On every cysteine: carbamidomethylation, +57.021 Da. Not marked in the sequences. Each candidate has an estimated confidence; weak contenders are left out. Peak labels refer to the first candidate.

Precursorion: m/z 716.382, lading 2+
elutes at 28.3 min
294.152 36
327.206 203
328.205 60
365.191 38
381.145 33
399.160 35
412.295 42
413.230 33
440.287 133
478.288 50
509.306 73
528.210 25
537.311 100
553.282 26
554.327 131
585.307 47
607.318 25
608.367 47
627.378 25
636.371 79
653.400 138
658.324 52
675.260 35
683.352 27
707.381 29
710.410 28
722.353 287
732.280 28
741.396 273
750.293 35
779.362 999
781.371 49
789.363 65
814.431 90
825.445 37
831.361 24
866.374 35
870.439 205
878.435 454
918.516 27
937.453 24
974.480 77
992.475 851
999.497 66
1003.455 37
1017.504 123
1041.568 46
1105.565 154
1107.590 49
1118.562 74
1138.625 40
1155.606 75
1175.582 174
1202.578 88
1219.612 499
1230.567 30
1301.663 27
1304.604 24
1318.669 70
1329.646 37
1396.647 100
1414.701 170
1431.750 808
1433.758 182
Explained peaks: y7 779.362, y9 992.475, precursor 1431.750, y11 1219.612, y8 878.435, y6 722.353, b3 327.206, y10 1105.565, b6 653.400, b4 440.287, b5 554.327, b5-NH3 537.311, y8-CH4SO 814.431, y11-NH3 1202.578, b6-NH3 636.371, y9-H2O 974.480, y11-CH4SO 1155.606, y12 1318.669, y10-CH4SO 1041.568, a4 412.295, b11 1138.625, y3 365.191, b8 825.445, y2 294.152, precursor-H2O(2+) 707.381, b7 710.410, y12-NH3 1301.663, y10(2+) 553.282, y5 607.318, b9-NH3 937.453
Interpretation: IVNLNVGDELAM(ox)K
Reliability: very strong, 99%
Runners-up: -
Modifications: oxidation on M12; Matched intensity: 71%; Cleavages seen: 10 of 12; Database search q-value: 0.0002; Precursor neutral mass: 1430.749 Da; Residues the ladder does not order: E9-L10, M12-K13

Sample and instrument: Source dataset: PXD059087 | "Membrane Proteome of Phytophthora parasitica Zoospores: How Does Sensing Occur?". Organism of origin: Phytophthora nicotianae. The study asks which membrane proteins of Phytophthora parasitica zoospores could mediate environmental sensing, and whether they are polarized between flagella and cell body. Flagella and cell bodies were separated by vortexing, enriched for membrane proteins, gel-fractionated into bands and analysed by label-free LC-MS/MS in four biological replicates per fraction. Recorded for this sample: material: zoospore flagella membrane fraction; time: zoospore stage; medium: V8 liquid medium, then 2% water agar for 7 days, zoospores released in water; extract: membrane-enriched (Mem-PER), SDS-PAGE gel band in-gel tryptic digest. Proteins were subjected to digestion with trypsin. Data were collected on timsTOF Pro.